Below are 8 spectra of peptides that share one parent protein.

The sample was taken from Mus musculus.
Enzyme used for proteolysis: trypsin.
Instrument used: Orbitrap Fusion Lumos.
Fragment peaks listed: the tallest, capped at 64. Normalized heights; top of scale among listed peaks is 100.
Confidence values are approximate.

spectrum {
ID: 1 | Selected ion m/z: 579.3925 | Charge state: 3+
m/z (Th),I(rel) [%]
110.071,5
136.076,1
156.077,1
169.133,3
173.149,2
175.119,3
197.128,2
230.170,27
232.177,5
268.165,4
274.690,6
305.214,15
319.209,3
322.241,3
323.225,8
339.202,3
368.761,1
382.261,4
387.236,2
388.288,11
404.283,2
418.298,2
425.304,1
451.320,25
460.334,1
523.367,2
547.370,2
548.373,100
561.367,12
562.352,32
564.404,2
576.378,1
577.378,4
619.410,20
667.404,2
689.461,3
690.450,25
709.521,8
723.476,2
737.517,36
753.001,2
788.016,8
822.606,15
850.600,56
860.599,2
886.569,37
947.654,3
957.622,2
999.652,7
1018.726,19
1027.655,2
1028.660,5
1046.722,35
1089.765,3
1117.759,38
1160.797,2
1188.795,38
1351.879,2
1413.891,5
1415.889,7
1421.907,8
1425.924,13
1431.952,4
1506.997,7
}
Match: [TMTpro]-K[TMTpro]LPVAAPK[TMTpro] - near certain, 99%
Identified fragments: PV-CO internal 169.133 | PV internal 197.128 | PVA internal 268.165 | y2++ 274.690 | tag ion 305.214 | PVAA internal 339.202 | y1 451.320 | y2 548.373 | y3 619.410 | y4 690.450 | a1 709.521 | b1 737.517 | a2 822.606 | b2 850.600 | y6 886.569 | b3 947.654 | y7 999.652 | a4 1018.726 | b4 1046.722 | a5 1089.765 | b5 1117.759 | a6 1160.797 | b6 1188.795

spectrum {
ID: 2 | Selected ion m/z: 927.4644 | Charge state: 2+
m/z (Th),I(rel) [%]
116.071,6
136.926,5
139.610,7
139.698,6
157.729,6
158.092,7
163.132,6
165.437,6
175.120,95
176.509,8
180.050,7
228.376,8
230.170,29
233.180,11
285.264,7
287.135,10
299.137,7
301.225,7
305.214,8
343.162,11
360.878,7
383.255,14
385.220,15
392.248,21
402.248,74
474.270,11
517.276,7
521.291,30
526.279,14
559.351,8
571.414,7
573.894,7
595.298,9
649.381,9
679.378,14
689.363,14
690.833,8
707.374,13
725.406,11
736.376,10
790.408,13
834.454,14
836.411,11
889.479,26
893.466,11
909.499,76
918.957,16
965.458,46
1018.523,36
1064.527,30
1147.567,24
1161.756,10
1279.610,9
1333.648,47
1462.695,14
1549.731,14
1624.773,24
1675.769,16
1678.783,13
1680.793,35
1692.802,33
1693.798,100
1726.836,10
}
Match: [TMTpro]-SEWEEVTNTAVER - near certain, 99%
Identified fragments: y1-NH3 158.092 | y1 175.120 | y2-NH3 287.135 | tag ion 305.214 | y3-H2O 385.220 | b1 392.248 | y4 474.270 | b2 521.291 | a3 679.378 | y6 689.363 | b3 707.374 | y7 790.408 | b4 836.411 | y8 889.479 | prec-NH3++ 918.957 | b5 965.458 | y9 1018.523 | b6 1064.527 | y10 1147.567 | b8 1279.610 | y11 1333.648 | y12 1462.695

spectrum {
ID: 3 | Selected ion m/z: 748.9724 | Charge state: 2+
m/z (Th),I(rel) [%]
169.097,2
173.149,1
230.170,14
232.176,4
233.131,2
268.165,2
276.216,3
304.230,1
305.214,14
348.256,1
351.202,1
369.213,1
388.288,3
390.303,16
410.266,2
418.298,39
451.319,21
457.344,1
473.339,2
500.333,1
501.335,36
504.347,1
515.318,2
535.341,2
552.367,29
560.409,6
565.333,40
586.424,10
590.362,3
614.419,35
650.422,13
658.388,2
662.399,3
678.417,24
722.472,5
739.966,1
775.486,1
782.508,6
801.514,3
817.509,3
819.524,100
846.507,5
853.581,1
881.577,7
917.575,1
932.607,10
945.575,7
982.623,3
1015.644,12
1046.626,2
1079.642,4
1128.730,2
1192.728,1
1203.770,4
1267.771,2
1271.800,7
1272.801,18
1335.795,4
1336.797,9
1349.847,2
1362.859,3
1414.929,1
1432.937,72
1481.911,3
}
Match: [TMTpro]-LM[Oxidation]IPAVTK[TMTpro] - near certain, 99%
Identified fragments: PA internal 169.097 | PAV internal 268.165 | tag ion 305.214 | PAVT internal 369.213 | a1 390.303 | y5++ 410.266 | b1 418.298 | y1 451.319 | b2-CH4SO 501.335 | y2-NH3 535.341 | y2 552.367 | b2 565.333 | b3-CH4SO 614.419 | a3 650.422 | b3 678.417 | y4 722.472 | prec-H2O++ 739.966 | b5-CH4SO 782.508 | y5-H2O 801.514 | y5 819.524 | b5 846.507 | b6-CH4SO 881.577 | a6 917.575 | y6 932.607 | b6 945.575 | b7-CH4SO 982.623 | y7-CH4SO 1015.644 | b7 1046.626 | y7 1079.642

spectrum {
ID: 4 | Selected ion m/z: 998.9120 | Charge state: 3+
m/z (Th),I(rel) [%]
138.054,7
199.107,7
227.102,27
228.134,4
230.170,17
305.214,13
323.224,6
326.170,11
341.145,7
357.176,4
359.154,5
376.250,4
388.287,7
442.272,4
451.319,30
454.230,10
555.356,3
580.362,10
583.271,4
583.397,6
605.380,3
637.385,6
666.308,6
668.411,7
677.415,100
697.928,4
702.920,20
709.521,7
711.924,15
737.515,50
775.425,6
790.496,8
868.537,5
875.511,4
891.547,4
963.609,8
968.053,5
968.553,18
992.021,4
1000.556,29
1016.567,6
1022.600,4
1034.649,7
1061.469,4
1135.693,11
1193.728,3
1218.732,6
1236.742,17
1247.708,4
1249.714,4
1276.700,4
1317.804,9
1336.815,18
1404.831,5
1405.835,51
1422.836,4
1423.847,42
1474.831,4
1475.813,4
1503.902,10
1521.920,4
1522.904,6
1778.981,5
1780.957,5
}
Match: [TMTpro]-K[TMTpro]PEATTVSVPEVQETIPEK[TMTpro] - near certain, 99%
Identified fragments: PE-CO internal 199.107 | PE internal 227.102 | VQ internal 228.134 | tag ion 305.214 | VPE internal 326.170 | QET-H2O internal 341.145 | EVQ internal 357.176 | QET internal 359.154 | y1 451.319 | PEVQ internal 454.230 | y2 580.362 | PEVQE internal 583.271 | b7++ 668.411 | y3 677.415 | b8-H2O++ 702.920 | a1 709.521 | b8++ 711.924 | b1 737.515 | y4 790.496 | y5 891.547 | b3 963.609 | y16++ 1016.567 | b4 1034.649 | b5 1135.693 | b6-H2O 1218.732 | b6 1236.742 | y8 1247.708 | b7-H2O 1317.804 | b8-H2O 1404.831 | b8 1422.836 | b9-H2O 1503.902 | b9 1521.920

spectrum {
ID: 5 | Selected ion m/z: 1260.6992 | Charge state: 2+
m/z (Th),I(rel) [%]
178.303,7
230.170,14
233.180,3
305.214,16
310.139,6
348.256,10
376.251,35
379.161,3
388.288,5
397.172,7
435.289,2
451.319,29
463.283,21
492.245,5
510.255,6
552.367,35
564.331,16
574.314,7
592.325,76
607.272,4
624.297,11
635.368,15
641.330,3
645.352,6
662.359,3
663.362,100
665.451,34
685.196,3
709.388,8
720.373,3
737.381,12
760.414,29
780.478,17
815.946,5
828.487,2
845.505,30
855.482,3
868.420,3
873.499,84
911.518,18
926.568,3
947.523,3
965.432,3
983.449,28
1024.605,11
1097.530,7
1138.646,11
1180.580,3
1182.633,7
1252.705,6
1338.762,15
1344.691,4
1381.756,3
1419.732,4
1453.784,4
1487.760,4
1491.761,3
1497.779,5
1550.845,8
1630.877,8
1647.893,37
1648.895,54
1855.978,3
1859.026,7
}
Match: [TMTpro]-ASEAPLPPDSLNIMDITK[TMTpro] - near certain, 99%
Identified fragments: tag ion 305.214 | PPD internal 310.139 | a1 348.256 | b1 376.251 | PPDS internal 397.172 | a2 435.289 | y1 451.319 | b2 463.283 | PPDSL internal 510.255 | y2 552.367 | a3 564.331 | b3-H2O 574.314 | b3 592.325 | PPDSLN internal 624.297 | a4 635.368 | b4-H2O 645.352 | b4 663.362 | y3 665.451 | b5 760.414 | y4 780.478 | a6 845.505 | b6-H2O 855.482 | b6 873.499 | y5 911.518 | y6 1024.605 | y7 1138.646 | b9 1182.633 | y9 1338.762 | y10 1453.784 | y11 1550.845 | y12-NH3 1630.877 | y12 1647.893 | y12 M+1 1648.895

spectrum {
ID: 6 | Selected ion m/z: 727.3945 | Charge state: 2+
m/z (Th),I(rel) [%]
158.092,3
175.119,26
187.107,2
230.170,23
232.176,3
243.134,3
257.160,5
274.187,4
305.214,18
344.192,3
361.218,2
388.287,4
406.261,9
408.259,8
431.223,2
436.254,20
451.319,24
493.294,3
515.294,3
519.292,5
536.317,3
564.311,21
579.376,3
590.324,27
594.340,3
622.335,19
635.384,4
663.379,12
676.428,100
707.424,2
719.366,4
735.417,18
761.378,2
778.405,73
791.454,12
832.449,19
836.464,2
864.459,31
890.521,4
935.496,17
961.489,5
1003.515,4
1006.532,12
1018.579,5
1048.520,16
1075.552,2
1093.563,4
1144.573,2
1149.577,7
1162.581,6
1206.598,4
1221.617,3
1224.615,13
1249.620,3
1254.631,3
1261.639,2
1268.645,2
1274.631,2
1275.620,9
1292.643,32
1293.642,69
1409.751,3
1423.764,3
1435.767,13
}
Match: [TMTpro]-TSELEAASSVR - near certain, 99%
Identified fragments: y1-NH3 158.092 | y1 175.119 | y2-NH3 257.160 | y2 274.187 | tag ion 305.214 | y3-NH3 344.192 | y3 361.218 | b1 406.261 | y4-NH3 431.223 | b2 493.294 | y6 590.324 | a3 594.340 | b3 622.335 | a4 707.424 | y7 719.366 | b4 735.417 | y8 832.449 | a5 836.464 | b5 864.459 | b6 935.496 | y9 961.489 | b7 1006.532 | y10 1048.520 | b8-H2O 1075.552 | b8 1093.563 | b9-H2O 1162.581

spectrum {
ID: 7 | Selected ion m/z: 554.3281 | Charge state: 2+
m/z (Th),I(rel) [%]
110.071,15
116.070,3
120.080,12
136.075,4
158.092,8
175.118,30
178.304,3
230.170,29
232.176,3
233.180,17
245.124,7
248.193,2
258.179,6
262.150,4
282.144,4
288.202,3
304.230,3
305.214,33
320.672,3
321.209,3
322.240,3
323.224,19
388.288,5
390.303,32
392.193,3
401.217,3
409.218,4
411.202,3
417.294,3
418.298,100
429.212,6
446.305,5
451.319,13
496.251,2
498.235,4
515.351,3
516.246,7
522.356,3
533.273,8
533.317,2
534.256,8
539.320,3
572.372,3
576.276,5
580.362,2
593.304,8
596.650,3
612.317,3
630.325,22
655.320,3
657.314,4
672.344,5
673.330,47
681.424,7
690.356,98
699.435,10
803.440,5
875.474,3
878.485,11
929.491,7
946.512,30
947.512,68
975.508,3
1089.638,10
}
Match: [TMTpro]-LPPSFSR - near certain, 99%
Identified fragments: F immonium 120.080 | y1-NH3 158.092 | y1 175.118 | y2-NH3 245.124 | y2 262.150 | PPS internal 282.144 | tag ion 305.214 | a1 390.303 | y3-NH3 392.193 | y3 409.218 | b1 418.298 | PPSF internal 429.212 | y4 496.251 | b2 515.351 | PPSFS internal 516.246 | y5-NH3 576.276 | y5 593.304 | y6-H2O 672.344 | y6-NH3 673.330 | b4-H2O 681.424 | y6 690.356 | b4 699.435

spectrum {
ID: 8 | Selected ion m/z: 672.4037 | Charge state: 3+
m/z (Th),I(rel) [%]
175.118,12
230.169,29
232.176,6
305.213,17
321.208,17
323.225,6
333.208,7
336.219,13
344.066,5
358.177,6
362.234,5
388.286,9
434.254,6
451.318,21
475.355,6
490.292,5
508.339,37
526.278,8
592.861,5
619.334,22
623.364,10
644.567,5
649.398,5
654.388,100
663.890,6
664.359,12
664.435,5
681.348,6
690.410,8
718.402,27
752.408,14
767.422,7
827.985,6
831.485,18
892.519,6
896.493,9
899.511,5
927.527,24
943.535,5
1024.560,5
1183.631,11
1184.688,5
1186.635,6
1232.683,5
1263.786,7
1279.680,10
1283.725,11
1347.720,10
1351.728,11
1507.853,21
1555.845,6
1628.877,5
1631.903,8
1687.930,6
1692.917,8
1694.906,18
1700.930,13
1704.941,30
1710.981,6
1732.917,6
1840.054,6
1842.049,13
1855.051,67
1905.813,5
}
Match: [TMTpro]-GQEVIK[TMTpro]EDGK[TMTpro] - near certain, 99%
Identified fragments: tag ion 305.213 | b1 362.234 | y1 451.318 | b2 490.292 | y2 508.339 | y5++ 592.861 | b3 619.334 | y3 623.364 | y6++ 649.398 | a4 690.410 | b4 718.402 | y4 752.408 | b5 831.485 | b6 1263.786 | b8 1507.853

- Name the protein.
  Titin (Ttn, A2ASS6).